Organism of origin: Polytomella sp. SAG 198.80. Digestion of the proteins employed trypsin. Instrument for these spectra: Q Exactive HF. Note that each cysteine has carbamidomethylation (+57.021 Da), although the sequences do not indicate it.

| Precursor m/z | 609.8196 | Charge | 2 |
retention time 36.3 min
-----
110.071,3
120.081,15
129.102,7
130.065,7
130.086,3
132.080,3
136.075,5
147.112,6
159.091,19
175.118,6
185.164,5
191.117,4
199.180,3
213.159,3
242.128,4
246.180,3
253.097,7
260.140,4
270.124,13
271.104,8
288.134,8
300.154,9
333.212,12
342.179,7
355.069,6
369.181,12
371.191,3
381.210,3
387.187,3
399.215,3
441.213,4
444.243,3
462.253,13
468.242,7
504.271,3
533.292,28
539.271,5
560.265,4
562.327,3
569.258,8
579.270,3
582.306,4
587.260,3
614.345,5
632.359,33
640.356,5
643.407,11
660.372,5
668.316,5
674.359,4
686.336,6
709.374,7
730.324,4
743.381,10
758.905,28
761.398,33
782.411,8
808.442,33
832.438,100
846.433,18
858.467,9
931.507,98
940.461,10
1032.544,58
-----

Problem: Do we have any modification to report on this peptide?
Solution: Modifications to report: none.

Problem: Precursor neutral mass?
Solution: With 1.00728 as the proton mass, (m/z − 1.00728) × 2 = 1217.625 Da.

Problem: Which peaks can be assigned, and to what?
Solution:
147.112,y1
246.180,y2
333.212,y3
462.253,y4
533.292,y5
632.359,y6
761.398,y7
832.438,y8
931.507,y9
1032.544,y10
288.134,b2
129.102,y1-H2O
130.086,y1-NH3
444.243,y4-H2O
614.345,y6-H2O
270.124,b2-H2O
260.140,a2
300.154,int. VAE
371.191,int. AEVA
387.187,int. VAES
159.091,immonium W

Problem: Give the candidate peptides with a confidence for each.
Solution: WTVAEVAESVK
Est. probability: 0.99

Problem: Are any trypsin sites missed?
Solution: None present.

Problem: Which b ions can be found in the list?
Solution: b2.

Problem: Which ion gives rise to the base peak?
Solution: Ion: y8. m/z: 832.438. Corresponds to the last 8 residues (AEVAESVK), charge 1+.

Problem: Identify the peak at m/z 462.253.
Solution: The annotation at m/z 462.253 is y4, which stands for the last 4 residues (ESVK), charge 1+.